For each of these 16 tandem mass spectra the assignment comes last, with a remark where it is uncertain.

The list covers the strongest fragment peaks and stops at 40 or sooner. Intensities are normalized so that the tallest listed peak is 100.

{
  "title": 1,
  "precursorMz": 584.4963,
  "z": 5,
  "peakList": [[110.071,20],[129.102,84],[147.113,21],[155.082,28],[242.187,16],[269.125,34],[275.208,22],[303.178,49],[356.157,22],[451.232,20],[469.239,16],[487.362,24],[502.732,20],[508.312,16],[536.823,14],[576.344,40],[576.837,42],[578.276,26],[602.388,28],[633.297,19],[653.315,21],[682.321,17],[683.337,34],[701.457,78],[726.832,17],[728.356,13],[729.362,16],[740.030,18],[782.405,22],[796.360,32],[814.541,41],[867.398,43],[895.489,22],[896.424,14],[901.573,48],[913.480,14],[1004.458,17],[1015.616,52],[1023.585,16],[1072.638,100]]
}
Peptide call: no peptide assigned

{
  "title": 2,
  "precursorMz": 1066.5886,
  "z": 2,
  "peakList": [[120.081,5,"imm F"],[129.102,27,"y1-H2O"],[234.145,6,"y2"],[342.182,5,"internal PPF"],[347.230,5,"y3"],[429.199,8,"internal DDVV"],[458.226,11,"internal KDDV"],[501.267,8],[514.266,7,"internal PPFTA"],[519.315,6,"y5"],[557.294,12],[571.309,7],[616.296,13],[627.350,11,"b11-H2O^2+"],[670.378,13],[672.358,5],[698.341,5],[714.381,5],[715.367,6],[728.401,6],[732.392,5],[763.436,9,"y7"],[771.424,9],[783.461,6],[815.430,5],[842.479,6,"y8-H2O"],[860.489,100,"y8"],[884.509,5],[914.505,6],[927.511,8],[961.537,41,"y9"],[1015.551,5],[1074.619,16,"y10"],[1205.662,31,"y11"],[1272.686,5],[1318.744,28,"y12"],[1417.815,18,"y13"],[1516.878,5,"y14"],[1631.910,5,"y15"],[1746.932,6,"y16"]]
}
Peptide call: (ac)-TLKDDVVIMITPPFTALSK selected as M+1, probability 99%
Molecular formula: C98H163N21O29S
Theoretical neutral mass: 2130.1646 Da
Residues the ladder does not order: T1-K3, P13-F14, T15-A16, S18-K19

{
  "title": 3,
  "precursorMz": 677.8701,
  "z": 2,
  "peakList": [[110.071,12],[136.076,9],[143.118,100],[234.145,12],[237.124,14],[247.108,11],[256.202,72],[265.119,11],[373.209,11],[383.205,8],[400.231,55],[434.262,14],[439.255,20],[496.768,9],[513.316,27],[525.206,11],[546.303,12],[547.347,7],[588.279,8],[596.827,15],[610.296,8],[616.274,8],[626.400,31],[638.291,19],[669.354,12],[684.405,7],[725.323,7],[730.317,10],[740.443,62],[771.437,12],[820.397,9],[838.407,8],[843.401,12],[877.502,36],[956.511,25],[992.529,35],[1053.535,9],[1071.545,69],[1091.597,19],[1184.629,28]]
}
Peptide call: none found

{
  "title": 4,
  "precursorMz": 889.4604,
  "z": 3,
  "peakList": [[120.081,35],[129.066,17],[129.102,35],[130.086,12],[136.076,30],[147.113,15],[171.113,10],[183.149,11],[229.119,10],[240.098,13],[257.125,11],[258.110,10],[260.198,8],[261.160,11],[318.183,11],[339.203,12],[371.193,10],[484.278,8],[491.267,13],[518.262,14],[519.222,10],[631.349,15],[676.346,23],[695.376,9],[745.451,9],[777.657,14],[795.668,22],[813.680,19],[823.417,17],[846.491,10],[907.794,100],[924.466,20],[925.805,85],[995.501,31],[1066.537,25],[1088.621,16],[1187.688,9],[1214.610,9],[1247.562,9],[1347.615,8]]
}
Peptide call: none found

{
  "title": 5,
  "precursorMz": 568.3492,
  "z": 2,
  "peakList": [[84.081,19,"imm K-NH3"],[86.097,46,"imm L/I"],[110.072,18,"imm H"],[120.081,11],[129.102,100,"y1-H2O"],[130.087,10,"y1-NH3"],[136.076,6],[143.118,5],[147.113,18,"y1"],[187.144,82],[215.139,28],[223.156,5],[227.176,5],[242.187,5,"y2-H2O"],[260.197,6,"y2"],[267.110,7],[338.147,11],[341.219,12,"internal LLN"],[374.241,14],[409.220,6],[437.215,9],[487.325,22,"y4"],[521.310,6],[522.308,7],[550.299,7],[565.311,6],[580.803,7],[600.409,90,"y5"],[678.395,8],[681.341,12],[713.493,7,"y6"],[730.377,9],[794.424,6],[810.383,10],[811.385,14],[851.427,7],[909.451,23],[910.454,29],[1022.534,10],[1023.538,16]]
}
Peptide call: (ac)-HKN(deam)LLNLLK, probability 75% / (ac)-HKNLLNLLK selected as M+1, probability 15%

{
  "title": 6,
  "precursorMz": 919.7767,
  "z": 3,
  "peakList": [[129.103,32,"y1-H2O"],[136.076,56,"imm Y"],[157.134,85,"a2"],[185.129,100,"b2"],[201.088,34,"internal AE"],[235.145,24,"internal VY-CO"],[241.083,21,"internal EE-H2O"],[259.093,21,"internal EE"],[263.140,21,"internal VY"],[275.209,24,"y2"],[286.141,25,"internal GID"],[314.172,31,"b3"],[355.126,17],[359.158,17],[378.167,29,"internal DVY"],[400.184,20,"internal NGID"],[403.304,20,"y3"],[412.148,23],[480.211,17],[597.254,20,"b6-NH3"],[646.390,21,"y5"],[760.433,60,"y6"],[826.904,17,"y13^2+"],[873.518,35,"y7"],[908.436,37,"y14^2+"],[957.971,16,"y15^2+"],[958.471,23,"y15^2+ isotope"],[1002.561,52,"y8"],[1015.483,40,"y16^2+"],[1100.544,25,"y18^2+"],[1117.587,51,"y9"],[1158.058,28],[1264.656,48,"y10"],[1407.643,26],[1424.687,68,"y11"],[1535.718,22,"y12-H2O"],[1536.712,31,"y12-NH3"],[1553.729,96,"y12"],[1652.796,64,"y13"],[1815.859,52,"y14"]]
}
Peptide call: LAEENGIDVYVEC(cam)FDEINNEKKK selected as M+1, probability 90% / LAEEN(deam)GIDVYVEC(cam)FDEINNEKKK, probability 5%
Molecular formula: C119H186N30O43S
Theoretical neutral mass: 2755.3011 Da
Residues the ladder does not order: L1-A2, E4-N5, G6-I7, N19-E20

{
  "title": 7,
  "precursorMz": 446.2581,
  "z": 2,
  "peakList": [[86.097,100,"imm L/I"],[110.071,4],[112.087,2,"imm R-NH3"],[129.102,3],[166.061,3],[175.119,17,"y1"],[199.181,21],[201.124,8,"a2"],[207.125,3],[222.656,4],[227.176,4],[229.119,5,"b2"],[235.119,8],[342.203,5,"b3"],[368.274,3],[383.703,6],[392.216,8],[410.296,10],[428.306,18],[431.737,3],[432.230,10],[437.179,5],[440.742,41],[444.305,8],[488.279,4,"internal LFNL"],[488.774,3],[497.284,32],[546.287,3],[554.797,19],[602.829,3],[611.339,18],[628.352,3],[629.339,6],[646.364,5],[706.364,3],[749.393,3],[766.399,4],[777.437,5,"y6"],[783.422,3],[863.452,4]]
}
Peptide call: LN(deam)LFNLR selected as M+1, probability 98%
Molecular formula: C41H67N11O11
Theoretical neutral mass: 889.5022 Da
Residues the ladder does not order: F4-L6

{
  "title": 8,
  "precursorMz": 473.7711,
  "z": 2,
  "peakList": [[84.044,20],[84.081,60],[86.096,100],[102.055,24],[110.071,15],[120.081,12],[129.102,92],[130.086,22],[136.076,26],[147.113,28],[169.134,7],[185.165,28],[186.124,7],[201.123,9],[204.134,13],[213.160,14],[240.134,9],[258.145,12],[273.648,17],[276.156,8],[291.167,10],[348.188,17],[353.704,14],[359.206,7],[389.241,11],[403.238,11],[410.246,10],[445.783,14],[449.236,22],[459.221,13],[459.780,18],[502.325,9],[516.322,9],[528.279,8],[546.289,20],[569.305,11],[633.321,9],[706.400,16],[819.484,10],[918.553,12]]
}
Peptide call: no confident match

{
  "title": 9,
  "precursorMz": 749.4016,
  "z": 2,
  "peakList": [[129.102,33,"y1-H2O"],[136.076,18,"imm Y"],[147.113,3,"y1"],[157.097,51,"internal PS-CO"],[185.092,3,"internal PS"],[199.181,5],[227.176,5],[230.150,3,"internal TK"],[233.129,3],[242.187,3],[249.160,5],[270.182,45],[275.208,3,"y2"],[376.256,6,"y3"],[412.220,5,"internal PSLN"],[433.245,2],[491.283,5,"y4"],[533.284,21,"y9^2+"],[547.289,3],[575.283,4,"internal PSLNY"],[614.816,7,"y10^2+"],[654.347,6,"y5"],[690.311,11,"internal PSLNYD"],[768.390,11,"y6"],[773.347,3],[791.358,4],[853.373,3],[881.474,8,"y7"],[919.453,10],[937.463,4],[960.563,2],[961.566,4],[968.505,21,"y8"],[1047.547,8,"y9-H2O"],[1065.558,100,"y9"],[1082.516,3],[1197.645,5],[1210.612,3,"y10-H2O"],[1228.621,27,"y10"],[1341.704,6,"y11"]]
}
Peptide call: (ac)-IIYPSLNYDTKK selected as M+1, probability 99%
Molecular formula: C70H109N15O21
Theoretical neutral mass: 1495.7922 Da
Residues the ladder does not order: none

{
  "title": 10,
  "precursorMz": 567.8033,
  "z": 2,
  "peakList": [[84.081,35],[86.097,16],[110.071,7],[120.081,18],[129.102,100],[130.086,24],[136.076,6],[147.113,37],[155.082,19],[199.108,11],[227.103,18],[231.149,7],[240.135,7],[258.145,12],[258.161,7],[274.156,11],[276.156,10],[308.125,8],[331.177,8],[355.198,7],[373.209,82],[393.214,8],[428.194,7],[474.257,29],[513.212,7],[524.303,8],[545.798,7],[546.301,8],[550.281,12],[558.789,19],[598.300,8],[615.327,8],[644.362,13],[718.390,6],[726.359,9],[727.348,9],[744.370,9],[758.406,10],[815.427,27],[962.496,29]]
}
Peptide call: unidentified

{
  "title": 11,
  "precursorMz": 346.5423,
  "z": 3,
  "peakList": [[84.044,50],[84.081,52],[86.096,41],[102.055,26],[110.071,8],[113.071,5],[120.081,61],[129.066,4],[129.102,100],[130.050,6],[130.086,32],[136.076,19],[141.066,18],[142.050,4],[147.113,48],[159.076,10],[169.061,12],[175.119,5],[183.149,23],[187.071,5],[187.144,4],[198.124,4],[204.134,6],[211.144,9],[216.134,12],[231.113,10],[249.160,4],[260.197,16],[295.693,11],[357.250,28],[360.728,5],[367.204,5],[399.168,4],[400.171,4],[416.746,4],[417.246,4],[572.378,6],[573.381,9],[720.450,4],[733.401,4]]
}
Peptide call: not identified

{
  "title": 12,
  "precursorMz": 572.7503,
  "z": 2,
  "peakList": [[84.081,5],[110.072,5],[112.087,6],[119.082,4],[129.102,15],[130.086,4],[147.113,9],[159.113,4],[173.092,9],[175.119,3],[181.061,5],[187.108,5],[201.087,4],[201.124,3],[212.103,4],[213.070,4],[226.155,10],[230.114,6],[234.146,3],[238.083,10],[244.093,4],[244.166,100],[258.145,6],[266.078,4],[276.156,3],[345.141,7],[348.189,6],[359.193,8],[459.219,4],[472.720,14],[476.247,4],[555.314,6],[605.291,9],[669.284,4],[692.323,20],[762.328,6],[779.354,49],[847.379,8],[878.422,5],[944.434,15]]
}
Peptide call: unknown

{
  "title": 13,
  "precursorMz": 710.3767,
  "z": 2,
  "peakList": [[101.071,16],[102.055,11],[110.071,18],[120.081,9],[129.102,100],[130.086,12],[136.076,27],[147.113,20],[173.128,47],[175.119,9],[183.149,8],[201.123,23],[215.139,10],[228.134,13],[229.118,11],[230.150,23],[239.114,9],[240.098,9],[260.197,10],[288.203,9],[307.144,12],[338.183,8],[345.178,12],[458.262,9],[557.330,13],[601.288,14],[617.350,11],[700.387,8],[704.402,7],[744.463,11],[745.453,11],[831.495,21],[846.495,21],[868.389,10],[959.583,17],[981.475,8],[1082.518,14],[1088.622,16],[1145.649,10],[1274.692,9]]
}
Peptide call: not identified

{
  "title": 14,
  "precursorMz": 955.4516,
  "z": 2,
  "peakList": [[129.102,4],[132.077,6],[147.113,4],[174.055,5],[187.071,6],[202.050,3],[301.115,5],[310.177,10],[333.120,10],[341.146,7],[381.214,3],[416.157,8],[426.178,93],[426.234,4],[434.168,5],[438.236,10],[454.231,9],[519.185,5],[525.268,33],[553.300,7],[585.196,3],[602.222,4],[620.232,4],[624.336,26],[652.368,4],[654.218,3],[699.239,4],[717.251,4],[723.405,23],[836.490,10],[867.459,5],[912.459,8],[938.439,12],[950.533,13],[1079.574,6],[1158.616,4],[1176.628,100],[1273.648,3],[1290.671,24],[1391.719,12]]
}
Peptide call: unknown

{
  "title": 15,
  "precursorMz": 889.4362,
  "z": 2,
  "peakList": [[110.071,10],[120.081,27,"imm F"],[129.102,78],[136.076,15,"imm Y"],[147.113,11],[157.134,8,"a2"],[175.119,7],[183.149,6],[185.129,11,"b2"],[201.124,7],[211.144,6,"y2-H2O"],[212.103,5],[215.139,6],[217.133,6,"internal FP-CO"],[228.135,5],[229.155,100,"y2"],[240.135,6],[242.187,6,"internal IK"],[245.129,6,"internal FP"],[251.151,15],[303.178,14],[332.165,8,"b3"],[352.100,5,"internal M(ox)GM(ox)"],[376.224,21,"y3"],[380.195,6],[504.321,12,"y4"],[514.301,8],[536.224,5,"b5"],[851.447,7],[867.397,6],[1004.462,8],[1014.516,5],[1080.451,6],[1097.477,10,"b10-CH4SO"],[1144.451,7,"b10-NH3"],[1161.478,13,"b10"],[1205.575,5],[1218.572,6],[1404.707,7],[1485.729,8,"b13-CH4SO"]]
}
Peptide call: IAM(ox)GM(ox)YNSNFIKFPI, probability 99%
Molecular formula: C82H124N18O22S2
Theoretical neutral mass: 1776.8579 Da
Residues the ladder does not order: I1-A2, G4-M5, Y6-F10, P14-I15

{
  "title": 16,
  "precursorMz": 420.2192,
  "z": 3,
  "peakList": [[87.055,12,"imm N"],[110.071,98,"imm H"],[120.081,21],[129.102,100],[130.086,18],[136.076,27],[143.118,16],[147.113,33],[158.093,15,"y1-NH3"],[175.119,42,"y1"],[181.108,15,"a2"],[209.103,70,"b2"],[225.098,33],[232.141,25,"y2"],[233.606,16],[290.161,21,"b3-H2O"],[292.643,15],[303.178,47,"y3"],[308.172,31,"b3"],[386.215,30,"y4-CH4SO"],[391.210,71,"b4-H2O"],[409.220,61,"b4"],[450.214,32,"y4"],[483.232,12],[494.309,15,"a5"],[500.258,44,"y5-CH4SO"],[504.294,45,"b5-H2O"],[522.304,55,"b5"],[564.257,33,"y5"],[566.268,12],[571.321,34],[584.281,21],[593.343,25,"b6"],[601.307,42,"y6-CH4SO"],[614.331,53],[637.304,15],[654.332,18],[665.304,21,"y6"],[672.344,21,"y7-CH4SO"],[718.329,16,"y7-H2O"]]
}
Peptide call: HAVTIATNM(ox)AGR selected as M+1, probability 99%
Molecular formula: C51H88N18O17S
Theoretical neutral mass: 1256.6296 Da
Residues the ladder does not order: H1-A2

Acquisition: In terms of species, the sample is from Borreliella burgdorferi. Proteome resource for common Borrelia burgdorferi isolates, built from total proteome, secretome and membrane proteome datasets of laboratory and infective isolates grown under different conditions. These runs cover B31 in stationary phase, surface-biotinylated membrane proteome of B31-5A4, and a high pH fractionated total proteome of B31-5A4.